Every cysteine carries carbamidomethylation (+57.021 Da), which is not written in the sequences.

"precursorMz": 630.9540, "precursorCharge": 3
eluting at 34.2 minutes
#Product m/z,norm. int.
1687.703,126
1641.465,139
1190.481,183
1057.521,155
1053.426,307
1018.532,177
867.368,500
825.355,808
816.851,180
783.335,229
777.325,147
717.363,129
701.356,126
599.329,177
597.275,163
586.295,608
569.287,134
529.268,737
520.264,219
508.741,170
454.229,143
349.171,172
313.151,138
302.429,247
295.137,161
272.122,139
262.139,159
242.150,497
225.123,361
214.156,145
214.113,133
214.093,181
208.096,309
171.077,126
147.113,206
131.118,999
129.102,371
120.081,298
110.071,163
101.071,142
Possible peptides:
#1 LQPSQFHGEPCNFSDK [highly likely]
Modified residues: only the fixed ones
Backbone bonds with an ion: 7 of 15
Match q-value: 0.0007
Observed mass: 1889.840 Da
Specificity: one end was not made by the enzyme
Residues the ladder does not order: L1-Q2, P3-F6, G8-E9, P10-F13
Annotation: 101.071 imm Q | 110.071 imm H | 120.081 imm F | 129.102 y1-H2O | 147.113 y1 | 214.156 a2 | 225.123 b2-NH3 | 242.150 b2 | 262.139 y2 | 295.137 internal QPS-H2O | 313.151 internal QPS | 349.171 y3 | 597.275 internal PSQFH | 701.356 b6 | 816.851 y14-NH3++ | 825.355 y14++ | 867.368 y7 | 1053.426 y9 | 1190.481 y10

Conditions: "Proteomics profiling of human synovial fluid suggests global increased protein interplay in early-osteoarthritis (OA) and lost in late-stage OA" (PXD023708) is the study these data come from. The sample derives from Homo sapiens. Conditions of this sample: material: synovial fluid; clinical group: knee osteoarthritis. Peptides were generated by digestion with trypsin. MS instrument: Q Exactive HF-X | fragmentation: HCD.